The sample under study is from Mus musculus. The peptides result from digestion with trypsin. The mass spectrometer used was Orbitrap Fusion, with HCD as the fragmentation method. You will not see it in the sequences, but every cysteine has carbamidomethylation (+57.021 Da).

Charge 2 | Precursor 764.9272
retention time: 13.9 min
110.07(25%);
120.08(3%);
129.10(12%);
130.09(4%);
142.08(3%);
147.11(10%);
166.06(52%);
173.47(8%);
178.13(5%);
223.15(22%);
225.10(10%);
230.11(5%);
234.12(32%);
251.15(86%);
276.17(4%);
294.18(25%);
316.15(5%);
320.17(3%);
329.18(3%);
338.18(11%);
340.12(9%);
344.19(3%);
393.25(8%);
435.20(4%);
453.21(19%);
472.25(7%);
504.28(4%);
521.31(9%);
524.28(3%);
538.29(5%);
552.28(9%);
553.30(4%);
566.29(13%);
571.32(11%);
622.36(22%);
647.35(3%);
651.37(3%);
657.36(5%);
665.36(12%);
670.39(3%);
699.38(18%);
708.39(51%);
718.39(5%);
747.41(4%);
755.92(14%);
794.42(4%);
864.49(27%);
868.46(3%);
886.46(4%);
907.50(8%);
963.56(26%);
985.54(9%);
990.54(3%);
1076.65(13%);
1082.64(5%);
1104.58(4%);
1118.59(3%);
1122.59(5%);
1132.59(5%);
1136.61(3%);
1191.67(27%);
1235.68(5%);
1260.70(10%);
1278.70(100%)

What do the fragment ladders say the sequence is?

Precursor record: m/z 764.9272 | charge 2+ | neutral mass 1527.840 Da.

y series, read from the C-terminus, starting from water plus a proton (19.018):
y1 147.11: +128.09 = K
y2 294.18: +147.07 = F
y3 393.25: +99.07 = V
y4 521.31: +128.06 = Q
y5 622.36: +101.05 = T
y ion 864.49: +242.13 = a gap (could be E + L/I, or K + N, in either order)
y ion 963.56: +99.07 = V
y ion 1076.65: +113.09 = L/I
y ion 1191.67: +115.02 = D
y ion 1278.70: +87.03 = S
Last y -> MH+ (whole peptide): 250.15 = a gap (could be H + L/I, in either order)

b series read N-terminus first; origin at a proton (1.007):
b2 251.15: +250.14 = a gap (could be H + L/I, in either order)
b3 338.18: +87.03 = S
b4 453.21: +115.03 = D
b5 566.29: +113.08 = L/I
b6 665.36: +99.07 = V
b ion 907.50: +242.14 = a gap (could be E + L/I, or K + N, in either order)
b ion 1136.61: +229.11 = a gap (could be Q + T, in either order)
b ion 1235.68: +99.07 = V
(MH+ - H2O) less the final b ion: 275.16 = a gap (could be F + K, in either order)

These singly charged ions give only part of the sequence: [gap 250.14]SDLV[gap 242.14]TQVFK. Read L as L or I.

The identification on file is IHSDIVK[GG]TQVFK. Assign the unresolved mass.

- IH: calculated 250.143, observed 250.14
- K[GG]: calculated 242.138, observed 242.14
Its calculated mass is 1527.841 Da, and the precursor gives 1527.840.

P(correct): 0.99
Peak identities:
m/z 110.07: Imm-H
m/z 120.08: Imm-F
m/z 129.10: y1-H2O
m/z 130.09: y1-NH3
m/z 147.11: y1
m/z 223.15: a2
m/z 225.10: int. HS
m/z 230.11: int. TQ
m/z 251.15: b2
m/z 276.17: y2-H2O
m/z 294.18: y2
m/z 316.15: int. SDI
m/z 320.17: b3-H2O
m/z 329.18: int. TQV
m/z 338.18: b3
m/z 340.12: int. HSD
m/z 344.19: int. K[GG]T
m/z 393.25: y3
m/z 435.20: b4-H2O
m/z 453.21: b4
m/z 472.25: int. K[GG]TQ
m/z 504.28: y4-NH3
m/z 521.31: y4
m/z 566.29: b5
m/z 571.32: int. VK[GG]TQ
m/z 622.36: y5
m/z 647.35: b6-H2O
m/z 665.36: b6
m/z 699.38: y11-H2O++
m/z 708.39: y11++
m/z 755.92: prec-H2O++
m/z 864.49: y6
m/z 907.50: b7
m/z 963.56: y7
m/z 990.54: b8-H2O
m/z 1076.65: y8
m/z 1118.59: b9-H2O
m/z 1136.61: b9
m/z 1191.67: y9
m/z 1235.68: b10
m/z 1260.70: y10-H2O
m/z 1278.70: y10